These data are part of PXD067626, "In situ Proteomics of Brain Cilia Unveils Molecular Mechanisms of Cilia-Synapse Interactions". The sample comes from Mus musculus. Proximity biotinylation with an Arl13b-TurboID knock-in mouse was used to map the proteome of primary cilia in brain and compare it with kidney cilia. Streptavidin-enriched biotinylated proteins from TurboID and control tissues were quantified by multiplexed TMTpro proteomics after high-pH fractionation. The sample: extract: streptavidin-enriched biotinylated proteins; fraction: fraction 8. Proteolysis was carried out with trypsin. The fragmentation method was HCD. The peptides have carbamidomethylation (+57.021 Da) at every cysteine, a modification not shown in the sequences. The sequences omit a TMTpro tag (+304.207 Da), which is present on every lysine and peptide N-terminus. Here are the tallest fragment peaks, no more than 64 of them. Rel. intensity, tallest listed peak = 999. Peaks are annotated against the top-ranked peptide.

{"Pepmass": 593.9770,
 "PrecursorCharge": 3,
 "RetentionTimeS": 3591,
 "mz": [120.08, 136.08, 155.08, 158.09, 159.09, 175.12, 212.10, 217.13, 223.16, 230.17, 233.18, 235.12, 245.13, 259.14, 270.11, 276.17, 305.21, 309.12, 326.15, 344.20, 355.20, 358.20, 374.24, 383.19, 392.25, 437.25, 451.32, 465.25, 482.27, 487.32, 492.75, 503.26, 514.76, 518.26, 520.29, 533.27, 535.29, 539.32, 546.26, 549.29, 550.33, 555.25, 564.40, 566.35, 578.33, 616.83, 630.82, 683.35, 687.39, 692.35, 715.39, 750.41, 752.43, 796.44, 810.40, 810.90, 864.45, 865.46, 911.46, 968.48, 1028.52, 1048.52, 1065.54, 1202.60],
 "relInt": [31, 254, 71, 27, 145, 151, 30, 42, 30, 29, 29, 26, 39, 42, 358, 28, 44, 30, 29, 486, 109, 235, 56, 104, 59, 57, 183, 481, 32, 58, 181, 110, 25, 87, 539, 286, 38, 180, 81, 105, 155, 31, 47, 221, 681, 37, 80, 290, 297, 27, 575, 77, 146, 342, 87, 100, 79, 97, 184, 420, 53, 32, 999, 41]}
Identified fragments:
* 120.08 = imm F
* 136.08 = imm Y
* 155.08 = int PG
* 158.09 = y1-NH3
* 175.12 = y1
* 217.13 = int PF-CO
* 235.12 = int HP
* 245.13 = int PF
* 259.14 = y2-NH3
* 270.11 = int PGD
* 276.17 = y2
* 305.21 = tag ion
* 358.20 = b3 2+
* 383.19 = int PGDL
* 437.25 = a1
* 465.25 = b1
* 492.75 = b6 2+
* 503.26 = y4-NH3
* 520.29 = y4
* 533.27 = y9 2+
* 546.26 = int PGDLY
* 549.29 = b7 2+
* 550.33 = a2
* 578.33 = b2
* 630.82 = b8 2+
* 683.35 = y5
* 687.39 = a3
* 715.39 = b3
* 796.44 = y6
* 911.46 = y7
* 968.48 = y8
* 1048.52 = y9-NH3
* 1065.54 = y9
* 1202.60 = y10
Ranking:
* CLHPGDLYPFTR - 0.99
Chemical formula: C75[13C]7H123N19[15N]2O21S; Error: -0.4 ppm; Matched intensity: 74%; Protein: Protein SCAI (Scai, Q8C8N2); Position in protein: 415-426; Observed mass: 1778.909 Da; Specificity: one end was not made by the enzyme; Residues whose order the peaks leave open: P9-F10